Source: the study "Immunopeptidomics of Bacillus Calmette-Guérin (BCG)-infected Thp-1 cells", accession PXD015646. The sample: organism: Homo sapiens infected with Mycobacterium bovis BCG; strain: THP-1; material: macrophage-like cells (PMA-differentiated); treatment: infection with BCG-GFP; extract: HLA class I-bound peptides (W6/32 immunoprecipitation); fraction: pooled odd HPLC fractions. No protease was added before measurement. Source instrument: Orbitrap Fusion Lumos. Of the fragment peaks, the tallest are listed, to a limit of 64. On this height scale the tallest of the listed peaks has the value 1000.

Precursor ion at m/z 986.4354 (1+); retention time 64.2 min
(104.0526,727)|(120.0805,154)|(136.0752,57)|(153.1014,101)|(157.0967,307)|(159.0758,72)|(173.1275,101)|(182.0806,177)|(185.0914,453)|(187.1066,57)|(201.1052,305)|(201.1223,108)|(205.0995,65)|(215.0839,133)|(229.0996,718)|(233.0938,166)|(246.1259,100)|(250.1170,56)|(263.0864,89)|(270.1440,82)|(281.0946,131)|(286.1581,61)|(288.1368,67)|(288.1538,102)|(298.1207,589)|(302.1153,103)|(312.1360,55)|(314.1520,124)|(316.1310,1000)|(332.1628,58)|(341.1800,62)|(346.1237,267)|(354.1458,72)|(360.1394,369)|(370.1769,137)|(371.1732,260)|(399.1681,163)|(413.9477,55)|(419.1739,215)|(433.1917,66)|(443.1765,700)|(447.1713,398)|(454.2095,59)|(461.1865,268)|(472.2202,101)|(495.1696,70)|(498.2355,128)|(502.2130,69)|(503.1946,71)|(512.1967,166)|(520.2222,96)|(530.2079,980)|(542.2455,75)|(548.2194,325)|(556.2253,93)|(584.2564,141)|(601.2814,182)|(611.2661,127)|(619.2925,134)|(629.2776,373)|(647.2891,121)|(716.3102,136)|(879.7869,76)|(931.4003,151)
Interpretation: SPMMTVSAY (99%)
Modifications: none; Formula: C42H67N9O14S2; Calculated mass: 985.4249 Da; Error: +3.3 ppm; Protein match: Baculoviral IAP repeat-containing protein 1 (NAIP, Q13075); Protein positions: 780-788; Neutral mass: 985.428 Da; Stretches of unproven order: S1-P2, S7-A8
What each peak is:
y1 182.0806
b2 185.0914
b3 316.1310
b4 447.1713
b5 548.2194
b6 647.2891
b5-18 530.2079
b6-18 629.2776
b7-18 716.3102
a2 157.0967
a3 288.1368
a4 419.1739
a5 520.2222
a6 619.2925
internal TVS-18 270.1440
internal TVS 288.1538
internal MTV-18 314.1520
internal MTV 332.1628
internal PMM 360.1394
internal PMMT 461.1865
immonium M 104.0526
immonium Y 136.0752